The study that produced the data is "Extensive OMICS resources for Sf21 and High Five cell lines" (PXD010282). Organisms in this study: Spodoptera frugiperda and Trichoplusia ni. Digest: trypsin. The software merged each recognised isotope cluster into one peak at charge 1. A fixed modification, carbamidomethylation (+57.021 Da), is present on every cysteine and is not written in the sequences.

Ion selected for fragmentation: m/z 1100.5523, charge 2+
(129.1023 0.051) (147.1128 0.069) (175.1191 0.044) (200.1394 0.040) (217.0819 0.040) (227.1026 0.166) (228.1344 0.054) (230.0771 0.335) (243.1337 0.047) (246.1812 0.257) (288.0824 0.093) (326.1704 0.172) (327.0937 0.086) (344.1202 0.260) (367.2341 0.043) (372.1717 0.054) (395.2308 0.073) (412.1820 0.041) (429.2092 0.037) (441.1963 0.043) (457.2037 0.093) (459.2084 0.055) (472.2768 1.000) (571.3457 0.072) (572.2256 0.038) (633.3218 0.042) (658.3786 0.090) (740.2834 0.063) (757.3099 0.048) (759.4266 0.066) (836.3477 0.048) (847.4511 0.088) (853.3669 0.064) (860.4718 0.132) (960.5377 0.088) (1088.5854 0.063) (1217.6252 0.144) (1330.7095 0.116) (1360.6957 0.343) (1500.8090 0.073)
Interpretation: DNNLDQGLIEEVTTSVPEVK (firm)
PTMs: none
Chemical formula: C93H154N24O37
Calculated mass: 2199.0907 Da
Precursor mass error: -0.3 ppm
Matched intensity: 78%
Measured neutral mass: 2199.090 Da
Matched peaks:
(129.1023 0.051)(y(1)-H2O) (147.1128 0.069)(y(1)) (175.1191 0.044)(unassigned) (200.1394 0.040)(int. NL-CO) (217.0819 0.040)(unassigned) (227.1026 0.166)(int. PE) (228.1344 0.054)(int. NL) (230.0771 0.335)(b(2)) (243.1337 0.047)(int. IE) (246.1812 0.257)(y(2)) (288.0824 0.093)(unassigned) (326.1704 0.172)(int. VPE) (327.0937 0.086)(b(3)-NH3) (344.1202 0.260)(b(3)) (367.2341 0.043)(unassigned) (372.1717 0.054)(unassigned) (395.2308 0.073)(unassigned) (412.1820 0.041)(unassigned) (429.2092 0.037)(a(4)) (441.1963 0.043)(unassigned) (457.2037 0.093)(b(4)) (459.2084 0.055)(int. EEVT) (472.2768 1.000)(y(4)) (571.3457 0.072)(y(5)) (572.2256 0.038)(b(5)) (633.3218 0.042)(unassigned) (658.3786 0.090)(y(6)) (740.2834 0.063)(b(7)-NH3) (757.3099 0.048)(b(7)) (759.4266 0.066)(y(7)) (836.3477 0.048)(unassigned) (847.4511 0.088)(unassigned) (853.3669 0.064)(b(8)-NH3) (860.4718 0.132)(y(8)) (960.5377 0.088)(unassigned) (1088.5854 0.063)(y(10)) (1217.6252 0.144)(y(11)) (1330.7095 0.116)(y(12)) (1360.6957 0.343)(unassigned) (1500.8090 0.073)(y(14))